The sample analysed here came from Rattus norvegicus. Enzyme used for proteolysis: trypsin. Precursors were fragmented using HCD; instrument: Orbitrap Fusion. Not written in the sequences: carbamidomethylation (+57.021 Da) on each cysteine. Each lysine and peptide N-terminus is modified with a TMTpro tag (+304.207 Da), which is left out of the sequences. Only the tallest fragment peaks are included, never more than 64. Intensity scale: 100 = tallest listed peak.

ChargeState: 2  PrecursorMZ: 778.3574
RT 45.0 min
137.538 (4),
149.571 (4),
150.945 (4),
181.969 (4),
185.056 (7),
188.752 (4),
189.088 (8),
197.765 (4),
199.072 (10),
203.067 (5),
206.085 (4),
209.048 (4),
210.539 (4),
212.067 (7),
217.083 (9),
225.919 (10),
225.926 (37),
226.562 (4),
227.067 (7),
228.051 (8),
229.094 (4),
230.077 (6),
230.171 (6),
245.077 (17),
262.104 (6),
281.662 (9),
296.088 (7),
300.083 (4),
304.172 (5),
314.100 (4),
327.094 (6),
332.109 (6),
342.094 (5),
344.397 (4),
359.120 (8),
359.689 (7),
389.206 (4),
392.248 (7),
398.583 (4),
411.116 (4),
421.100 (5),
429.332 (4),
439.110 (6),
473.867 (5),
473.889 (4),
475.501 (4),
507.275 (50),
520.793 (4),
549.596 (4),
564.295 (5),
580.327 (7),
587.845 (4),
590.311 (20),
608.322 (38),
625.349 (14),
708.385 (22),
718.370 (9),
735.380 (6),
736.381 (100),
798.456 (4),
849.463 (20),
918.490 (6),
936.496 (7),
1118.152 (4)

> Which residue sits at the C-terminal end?
Glutamate (E)

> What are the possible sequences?
SDTQLSEDNNE (confident, 99%)

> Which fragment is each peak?
y2 = 262.104, b1 = 392.248, b2 = 507.275, b3 = 608.322, b4 = 736.381, b5 = 849.463, b6 = 936.496, y2-NH3 = 245.077, y3-NH3 = 359.120, b3-H2O = 590.311, b4-H2O = 718.370, b6-H2O = 918.490, a3 = 580.327, a4 = 708.385, int DT-CO = 189.088, int DT-H2O = 199.072, int DT = 217.083, int NN = 229.094, int DN = 230.077, int SED-H2O = 314.100, int SED = 332.109

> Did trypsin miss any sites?
Missed sites: 0.

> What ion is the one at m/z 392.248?
That peak, m/z 392.248, is b1: the first residue (S), charge 1+.

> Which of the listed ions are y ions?
y2.

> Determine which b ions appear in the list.
b1, b2, b3, b4, b5 and b6.